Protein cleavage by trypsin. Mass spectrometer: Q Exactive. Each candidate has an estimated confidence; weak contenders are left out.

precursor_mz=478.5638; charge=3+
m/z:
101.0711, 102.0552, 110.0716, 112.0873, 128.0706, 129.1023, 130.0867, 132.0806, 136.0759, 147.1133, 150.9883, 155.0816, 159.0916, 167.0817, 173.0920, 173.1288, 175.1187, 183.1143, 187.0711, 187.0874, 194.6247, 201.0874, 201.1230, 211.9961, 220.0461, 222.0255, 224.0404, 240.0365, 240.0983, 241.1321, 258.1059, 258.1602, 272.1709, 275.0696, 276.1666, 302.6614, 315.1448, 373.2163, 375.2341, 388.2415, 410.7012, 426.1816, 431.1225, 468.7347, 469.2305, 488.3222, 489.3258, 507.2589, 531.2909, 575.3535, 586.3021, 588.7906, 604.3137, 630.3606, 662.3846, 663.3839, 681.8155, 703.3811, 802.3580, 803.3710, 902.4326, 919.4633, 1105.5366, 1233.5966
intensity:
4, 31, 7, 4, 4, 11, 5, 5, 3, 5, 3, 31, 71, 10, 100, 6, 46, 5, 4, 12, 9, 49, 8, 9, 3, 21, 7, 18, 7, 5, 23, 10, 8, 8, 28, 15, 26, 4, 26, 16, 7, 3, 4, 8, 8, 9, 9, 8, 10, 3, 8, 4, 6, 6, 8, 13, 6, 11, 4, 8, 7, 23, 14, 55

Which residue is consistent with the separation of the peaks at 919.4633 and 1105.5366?
The spacing of 186.0733 matches tryptophan (W), whose residue mass is 186.0793.

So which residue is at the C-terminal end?
Arginine [R].

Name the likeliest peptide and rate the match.
  AEGAWVTDTDGRR (almost certain, 99%)

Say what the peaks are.
102.0552 (immonium E), 112.0873 (immonium R-NH3), 159.0916 (immonium W), 173.0920 (a2), 173.1288 (VT-CO internal), 175.1187 (y1), 183.1143 (VT-H2O internal), 187.0711 (EG internal), 194.6247 (y3^2), 201.0874 (b2), 201.1230 (VT internal), 240.0983 (b3-H2O), 258.1059 (b3), 302.6614 (y5^2), 315.1448 (GAW internal), 388.2415 (y3), 410.7012 (y7^2), 586.3021 (y5-H2O), 588.7906 (y10^2), 604.3137 (y5), 681.8155 (y12^2), 803.3710 (y7-NH3), 902.4326 (y8-NH3), 919.4633 (y8), 1105.5366 (y9), 1233.5966 (y11)

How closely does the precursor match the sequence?
By calculation the m/z is 478.5638, which means an error of 0.0 ppm.

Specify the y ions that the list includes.
y1, y3, y5, y7, y8, y9, y10, y11 and y12.